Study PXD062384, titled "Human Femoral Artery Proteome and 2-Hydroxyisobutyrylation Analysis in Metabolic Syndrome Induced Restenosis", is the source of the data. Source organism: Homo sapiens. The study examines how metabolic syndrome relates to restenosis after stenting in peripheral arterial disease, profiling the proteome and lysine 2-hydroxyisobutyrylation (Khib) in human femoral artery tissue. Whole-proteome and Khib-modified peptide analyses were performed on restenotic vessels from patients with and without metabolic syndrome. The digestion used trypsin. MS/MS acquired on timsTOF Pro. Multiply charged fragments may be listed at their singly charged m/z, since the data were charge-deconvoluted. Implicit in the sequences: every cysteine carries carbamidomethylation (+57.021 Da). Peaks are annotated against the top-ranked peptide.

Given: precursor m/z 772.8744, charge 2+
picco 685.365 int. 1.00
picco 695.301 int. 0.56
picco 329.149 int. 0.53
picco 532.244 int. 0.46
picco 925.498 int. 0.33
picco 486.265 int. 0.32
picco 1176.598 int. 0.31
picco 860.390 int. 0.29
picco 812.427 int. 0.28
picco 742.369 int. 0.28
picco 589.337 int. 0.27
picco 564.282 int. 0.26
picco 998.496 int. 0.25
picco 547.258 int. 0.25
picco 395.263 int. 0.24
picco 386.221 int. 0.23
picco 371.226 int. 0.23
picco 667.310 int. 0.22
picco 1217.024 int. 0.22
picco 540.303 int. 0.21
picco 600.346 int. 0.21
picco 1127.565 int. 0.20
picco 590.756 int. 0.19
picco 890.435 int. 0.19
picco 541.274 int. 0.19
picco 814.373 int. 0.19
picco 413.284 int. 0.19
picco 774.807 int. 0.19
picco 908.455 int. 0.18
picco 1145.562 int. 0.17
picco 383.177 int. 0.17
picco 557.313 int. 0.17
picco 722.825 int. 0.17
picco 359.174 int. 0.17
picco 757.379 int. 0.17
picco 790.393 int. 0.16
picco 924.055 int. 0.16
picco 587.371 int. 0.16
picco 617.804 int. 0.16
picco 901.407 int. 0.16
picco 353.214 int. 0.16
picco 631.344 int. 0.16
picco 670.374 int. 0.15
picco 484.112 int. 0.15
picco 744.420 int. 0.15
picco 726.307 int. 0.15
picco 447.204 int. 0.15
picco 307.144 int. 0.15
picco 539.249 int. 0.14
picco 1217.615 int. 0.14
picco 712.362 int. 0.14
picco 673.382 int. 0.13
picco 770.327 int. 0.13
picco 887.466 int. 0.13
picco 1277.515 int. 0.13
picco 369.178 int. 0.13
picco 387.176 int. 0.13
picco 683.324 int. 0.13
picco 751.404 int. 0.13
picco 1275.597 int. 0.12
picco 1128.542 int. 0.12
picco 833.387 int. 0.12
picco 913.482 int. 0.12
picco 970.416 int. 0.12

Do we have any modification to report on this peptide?
No, nothing to report.

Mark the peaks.
y2 at 329.149, WTA internal at 359.174, b4 at 486.265, PDTFA internal at 532.244, y4 at 547.258, b5 at 557.313, b6 at 685.365, PDTFAY internal at 695.301, y7 at 860.390, y8-H2O at 970.416, b9 at 998.496, b10-H2O at 1127.565, b10-NH3 at 1128.542, b10 at 1145.562

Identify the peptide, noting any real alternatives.
VVWTAQPDTFAYF
Reliability: very high

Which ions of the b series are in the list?
b4, b5, b6, b9 and b10.

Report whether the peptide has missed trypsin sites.
None were missed.